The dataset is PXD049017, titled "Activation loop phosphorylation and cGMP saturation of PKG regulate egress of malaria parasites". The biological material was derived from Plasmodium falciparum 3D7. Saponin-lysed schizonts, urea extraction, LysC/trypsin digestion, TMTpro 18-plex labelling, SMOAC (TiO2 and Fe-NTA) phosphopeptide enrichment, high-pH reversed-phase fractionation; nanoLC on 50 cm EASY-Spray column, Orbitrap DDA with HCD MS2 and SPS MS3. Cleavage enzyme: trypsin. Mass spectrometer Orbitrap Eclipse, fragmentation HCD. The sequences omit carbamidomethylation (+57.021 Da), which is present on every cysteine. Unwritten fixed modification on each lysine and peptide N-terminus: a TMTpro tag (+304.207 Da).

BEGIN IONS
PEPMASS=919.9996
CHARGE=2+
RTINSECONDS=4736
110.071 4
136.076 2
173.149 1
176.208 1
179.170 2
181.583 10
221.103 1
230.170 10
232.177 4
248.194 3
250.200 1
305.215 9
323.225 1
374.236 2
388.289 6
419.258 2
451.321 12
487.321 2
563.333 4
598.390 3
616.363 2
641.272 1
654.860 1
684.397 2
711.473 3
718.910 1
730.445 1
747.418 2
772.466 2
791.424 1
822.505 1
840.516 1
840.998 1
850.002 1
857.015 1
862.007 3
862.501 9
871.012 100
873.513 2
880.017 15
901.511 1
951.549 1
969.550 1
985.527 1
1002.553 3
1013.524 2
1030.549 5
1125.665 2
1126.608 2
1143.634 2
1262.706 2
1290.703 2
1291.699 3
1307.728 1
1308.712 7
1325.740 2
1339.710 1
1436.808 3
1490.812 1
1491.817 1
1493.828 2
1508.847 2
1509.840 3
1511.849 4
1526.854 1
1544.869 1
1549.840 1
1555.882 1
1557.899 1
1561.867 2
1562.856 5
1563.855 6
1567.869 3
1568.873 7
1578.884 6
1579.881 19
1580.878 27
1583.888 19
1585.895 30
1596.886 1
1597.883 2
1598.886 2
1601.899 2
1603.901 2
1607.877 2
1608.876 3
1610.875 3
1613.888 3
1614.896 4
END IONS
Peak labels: y1 +K at 451.321, y2 +F at 598.390, y3 +I at 711.473, y4 +E at 840.516, y6 +RE at 1125.665, y6^2 at 563.333, y8^2 +LE at 684.397, y4-H2O at 822.505, y5-H2O at 951.549, b2-H3PO4 at 487.321, b3-H3PO4 at 616.363, b4-H3PO4 at 772.466, b5-H3PO4 at 901.511, b6-H3PO4 at 1030.549, b7-H3PO4 at 1143.634, b8-H3PO4 at 1290.703, precursor-H3PO4^2 at 871.012, tag ion at 305.215, b8-H3PO4+i at 1291.699
Peptide call: S[Phospho]LEREEIFK
Confidence: high, 99%
Modified residues: phosphorylation on S1
Elemental formula: C67[13C]14H134N15[15N]4O26P
Calculated monoisotopic mass: 1837.9836 Da
Error: +0.6 ppm
Explained intensity: 36%
Cleavages seen: 6 of 8
Protein match: Nucleic acid binding protein, putative (PF3D7_1107100, Q8IIT2)
Organism: Plasmodium falciparum